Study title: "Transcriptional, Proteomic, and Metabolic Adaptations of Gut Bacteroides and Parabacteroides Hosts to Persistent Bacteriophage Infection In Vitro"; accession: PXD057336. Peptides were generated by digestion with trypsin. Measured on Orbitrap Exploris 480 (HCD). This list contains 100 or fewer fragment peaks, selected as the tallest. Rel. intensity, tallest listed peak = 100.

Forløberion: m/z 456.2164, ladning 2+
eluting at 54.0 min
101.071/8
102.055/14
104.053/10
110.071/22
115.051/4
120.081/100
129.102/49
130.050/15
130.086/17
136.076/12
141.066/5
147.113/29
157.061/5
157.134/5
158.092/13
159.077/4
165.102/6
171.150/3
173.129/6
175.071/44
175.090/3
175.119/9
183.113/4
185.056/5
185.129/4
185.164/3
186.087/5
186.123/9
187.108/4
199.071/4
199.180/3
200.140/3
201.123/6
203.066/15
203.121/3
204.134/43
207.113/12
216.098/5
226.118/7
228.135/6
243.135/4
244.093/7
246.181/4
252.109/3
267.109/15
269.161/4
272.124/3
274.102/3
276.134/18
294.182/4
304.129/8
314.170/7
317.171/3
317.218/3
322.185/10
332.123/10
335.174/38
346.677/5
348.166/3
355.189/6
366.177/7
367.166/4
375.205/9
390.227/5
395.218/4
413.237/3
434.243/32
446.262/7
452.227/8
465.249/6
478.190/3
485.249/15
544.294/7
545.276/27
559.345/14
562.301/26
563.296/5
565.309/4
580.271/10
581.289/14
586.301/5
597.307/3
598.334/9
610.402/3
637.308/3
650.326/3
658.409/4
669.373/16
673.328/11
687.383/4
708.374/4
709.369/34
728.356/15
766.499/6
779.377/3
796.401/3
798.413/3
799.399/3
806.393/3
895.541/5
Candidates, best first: {"DSFQVMGK": "99%"}
Modified residues: none
Formula: C39H62N10O13S
Calculated mass: 910.4219 Da
Share of listed intensity explained: 54%
Bonds covered: 7 of 7
Neutral mass: 910.418 Da
Order not fixed by the main ion series: none
Peak labels: 147.113 -> y1 | 204.134 -> y2 | 335.174 -> y3 | 434.243 -> y4 | 562.301 -> y5 | 709.369 -> y6 | 355.189 -> y6^2+ | 796.401 -> y7 | 203.066 -> b2 | 478.190 -> b4 | 129.102 -> y1-H2O | 130.086 -> y1-NH3 | 186.123 -> y2-H2O | 187.108 -> y2-NH3 | 545.276 -> y5-NH3 | 346.677 -> y6-NH3^2+ | 779.377 -> y7-NH3 | 185.056 -> b2-H2O | 332.123 -> b3-H2O | 175.071 -> a2 | 200.140 -> int QV-CO | 228.135 -> int QV | 276.134 -> int FQ | 375.205 -> int FQV | 101.071 -> Imm-Q | 104.053 -> Imm-M | 120.081 -> Imm-F
Apparently also in the isolation window: HEVVDKVIEAVK (3+, m/z 455.93): 246.181 -> y2 | 267.109 -> b2 | 317.218 -> y3 | 366.177 -> b3 | 446.262 -> y4 | 559.345 -> y5 | 580.271 -> b5 | 658.409 -> y6